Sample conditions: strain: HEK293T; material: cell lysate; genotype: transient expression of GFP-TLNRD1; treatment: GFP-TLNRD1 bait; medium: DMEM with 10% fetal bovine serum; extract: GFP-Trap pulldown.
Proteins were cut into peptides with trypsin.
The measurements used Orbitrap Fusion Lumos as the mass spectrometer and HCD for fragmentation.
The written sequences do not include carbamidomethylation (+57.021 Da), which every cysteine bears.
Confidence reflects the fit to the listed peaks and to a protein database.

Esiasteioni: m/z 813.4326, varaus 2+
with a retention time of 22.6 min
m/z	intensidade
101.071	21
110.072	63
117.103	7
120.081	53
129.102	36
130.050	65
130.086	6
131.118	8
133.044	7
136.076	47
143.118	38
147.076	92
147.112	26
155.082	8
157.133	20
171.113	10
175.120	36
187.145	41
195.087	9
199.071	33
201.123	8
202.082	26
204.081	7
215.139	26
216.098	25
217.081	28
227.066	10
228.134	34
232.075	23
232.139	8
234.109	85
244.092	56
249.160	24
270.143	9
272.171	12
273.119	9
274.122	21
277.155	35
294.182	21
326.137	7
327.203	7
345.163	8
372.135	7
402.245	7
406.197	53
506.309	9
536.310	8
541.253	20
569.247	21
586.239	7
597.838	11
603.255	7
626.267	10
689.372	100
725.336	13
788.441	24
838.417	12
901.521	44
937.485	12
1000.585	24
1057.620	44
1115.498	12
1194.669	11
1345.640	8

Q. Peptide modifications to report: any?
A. No modifications to list.

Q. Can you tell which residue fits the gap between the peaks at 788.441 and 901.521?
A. The spacing comes out at 113.080. That corresponds to leucine or isoleucine (L/I), residue mass 113.084.

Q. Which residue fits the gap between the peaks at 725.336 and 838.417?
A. The spacing of 113.081 matches leucine or isoleucine (L/I), whose residue mass is 113.084.

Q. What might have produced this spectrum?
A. LCSAHGVLVPGGFGVR
Reliability: 0.99
Close rivals: none close

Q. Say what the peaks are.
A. y(7)+ at 689.372; immonium H at 110.072; immonium F at 120.081; y(9)+ at 901.521; y(11)+ at 1057.620; y(1)+ at 175.120; y(8)+ at 788.441; y(10)+ at 1000.585; b(2)+ at 274.122; b(5)+ at 569.247; a(5)+ at 541.253; b(7)+ at 725.336; b(9)+ at 937.485; b(8)+ at 838.417; y(12)++ at 597.838; y(12)+ at 1194.669; b(6)+ at 626.267; immonium C(cam) at 133.044